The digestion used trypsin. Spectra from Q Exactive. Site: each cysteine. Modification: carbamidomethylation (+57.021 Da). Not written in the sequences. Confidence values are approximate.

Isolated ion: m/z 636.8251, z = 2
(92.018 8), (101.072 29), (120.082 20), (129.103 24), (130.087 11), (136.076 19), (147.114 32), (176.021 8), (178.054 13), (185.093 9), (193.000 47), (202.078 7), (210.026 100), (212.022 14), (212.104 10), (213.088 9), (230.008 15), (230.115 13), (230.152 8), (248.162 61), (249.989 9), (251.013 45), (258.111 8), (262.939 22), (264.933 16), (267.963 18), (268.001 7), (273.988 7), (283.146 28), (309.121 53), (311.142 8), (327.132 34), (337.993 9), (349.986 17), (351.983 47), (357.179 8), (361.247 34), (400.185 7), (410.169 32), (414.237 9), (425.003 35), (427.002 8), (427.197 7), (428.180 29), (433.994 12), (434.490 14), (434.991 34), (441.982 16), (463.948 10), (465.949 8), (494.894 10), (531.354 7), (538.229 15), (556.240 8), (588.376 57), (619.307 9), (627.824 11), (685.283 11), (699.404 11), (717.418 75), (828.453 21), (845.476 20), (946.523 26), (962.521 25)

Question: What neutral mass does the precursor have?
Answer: 1271.636 Da, found by subtracting 1.00728 from the m/z and multiplying the difference by 2.

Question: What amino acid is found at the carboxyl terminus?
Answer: The residue is lysine (K).

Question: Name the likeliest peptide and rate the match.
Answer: (-17.03)-QSQTQEGGIITK (confident)

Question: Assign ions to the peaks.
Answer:
immonium Q 101.072
y1-H2O 129.103
y1-NH3 130.087
y1 147.114
int(QT-H2O) 212.104
int(QT) 230.115
y2-H2O 230.152
y2 248.162
int(QE) 258.111
b3-H2O 309.121
b3 327.132
int(EGGI) 357.179
y3 361.247
a4 400.185
b4-H2O 410.169
y8-H2O^2 414.237
b4 428.180
y5 531.354
b5-H2O 538.229
b5 556.240
y6 588.376
prec-H2O^2 627.824
b6 685.283
y7-H2O 699.404
y7 717.418
y8-NH3 828.453
y8 845.476
y9 946.523

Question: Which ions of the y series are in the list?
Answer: y1, y2, y3, y5, y6, y7, y8 and y9.

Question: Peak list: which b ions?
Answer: b3, b4, b5 and b6.

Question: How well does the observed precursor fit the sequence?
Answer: By calculation the m/z is 636.8251, which means an error of -0.1 ppm.